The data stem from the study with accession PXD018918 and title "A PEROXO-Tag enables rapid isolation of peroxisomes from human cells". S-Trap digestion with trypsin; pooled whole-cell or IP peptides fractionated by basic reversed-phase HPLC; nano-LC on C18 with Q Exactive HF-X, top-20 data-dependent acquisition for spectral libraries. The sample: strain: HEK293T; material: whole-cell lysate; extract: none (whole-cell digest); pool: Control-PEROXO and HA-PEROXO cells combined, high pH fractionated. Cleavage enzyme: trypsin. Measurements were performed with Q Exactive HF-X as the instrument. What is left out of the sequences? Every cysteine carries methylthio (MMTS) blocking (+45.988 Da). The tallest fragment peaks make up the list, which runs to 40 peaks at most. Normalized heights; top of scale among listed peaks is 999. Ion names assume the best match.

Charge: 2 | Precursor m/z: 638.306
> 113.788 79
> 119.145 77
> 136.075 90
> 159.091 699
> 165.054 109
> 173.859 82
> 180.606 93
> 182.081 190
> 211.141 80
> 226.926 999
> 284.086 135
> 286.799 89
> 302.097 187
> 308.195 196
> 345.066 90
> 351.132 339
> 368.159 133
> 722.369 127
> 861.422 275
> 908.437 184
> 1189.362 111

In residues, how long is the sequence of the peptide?
10 residues in total.

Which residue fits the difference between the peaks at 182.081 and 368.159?
Spacing 186.078 -> tryptophan (W), residue mass 186.079.

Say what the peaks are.
imm(Y) 136.075; imm(W) 159.091; y1 182.081; internal-LP 211.141; b3-18 284.086; b3 302.097; internal-LPP 308.195; y2 368.159; b7 722.369; y6 861.422; b8 908.437

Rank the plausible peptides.
EGDLPPLWWY
Assignment confidence: 0.99

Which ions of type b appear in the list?
b3, b7 and b8.

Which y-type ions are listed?
y1, y2 and y6.

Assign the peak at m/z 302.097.
The identity of the m/z 302.097 peak is b3: the first 3 residues (EGD), charge 1+.

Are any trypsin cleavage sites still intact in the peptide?
It has none.